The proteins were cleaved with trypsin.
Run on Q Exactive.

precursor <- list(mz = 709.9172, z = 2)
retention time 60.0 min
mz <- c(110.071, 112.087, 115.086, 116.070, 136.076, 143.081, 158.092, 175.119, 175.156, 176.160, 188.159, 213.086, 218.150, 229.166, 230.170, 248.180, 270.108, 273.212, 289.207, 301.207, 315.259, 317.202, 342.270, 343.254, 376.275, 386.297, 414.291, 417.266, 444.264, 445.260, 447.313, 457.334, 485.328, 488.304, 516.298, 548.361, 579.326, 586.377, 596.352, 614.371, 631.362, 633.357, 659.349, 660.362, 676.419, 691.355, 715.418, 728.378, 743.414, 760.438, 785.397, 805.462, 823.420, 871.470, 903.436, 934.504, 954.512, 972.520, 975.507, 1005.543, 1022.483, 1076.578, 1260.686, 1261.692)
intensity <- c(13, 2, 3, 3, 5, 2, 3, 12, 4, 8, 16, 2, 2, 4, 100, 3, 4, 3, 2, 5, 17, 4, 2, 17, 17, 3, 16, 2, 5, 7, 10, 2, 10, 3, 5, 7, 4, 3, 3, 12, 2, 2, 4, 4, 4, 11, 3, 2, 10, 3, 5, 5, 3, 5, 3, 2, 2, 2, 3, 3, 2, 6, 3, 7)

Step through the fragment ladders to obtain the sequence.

With m/z 709.9172 and charge 2+, the precursor has a neutral mass of 1417.820 Da.

y-ion series, C-terminus onward, starting at 19.018 (water plus a proton):
y1 376.275: +357.257 = K(+229.16)
y2 447.313: +71.038 = A
y3 548.361: +101.048 = T
y4 676.419: +128.058 = Q
y5 805.462: +129.043 = E
y6 934.504: +129.042 = E
y7 1005.543: +71.039 = A
y8 1076.578: +71.035 = A
Final y -> MH+: 342.25 = L/I with the terminal +229.16

b ions read from the N-terminal end; the starting point is a proton (1.007):
b1 343.254: +342.247 = L/I with the terminal +229.16
b2 414.291: +71.037 = A
b3 485.328: +71.037 = A
b4 614.371: +129.043 = E
b5 743.414: +129.043 = E
b6 871.470: +128.056 = Q
b7 972.520: +101.050 = T
Going from the last b ion to the whole peptide (MH+ minus water): 428.30 = a mass that would fit A + K(+229.16)

The matching sequence is [TMT6plex]-IAAEEQTAK[TMT6plex], which has a calculated mass of 1417.818 Da. The steps do not tell L from I, so the letters chosen there are not shown by the ladders.

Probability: 99%
Fragment matches:
tag ion 230.170
a(1) 315.259
b(1) 343.254
y(1) 376.275
a(2) 386.297
b(2) 414.291
y(2) 447.313
a(3) 457.334
b(3) 485.328
y(3) 548.361
a(4) 586.377
b(4) 614.371
y(4) 676.419
a(5) 715.418
b(5) 743.414
y(5) 805.462
b(6) 871.470
y(6) 934.504
b(7)-H2O 954.512
b(7) 972.520
y(7) 1005.543
y(8) 1076.578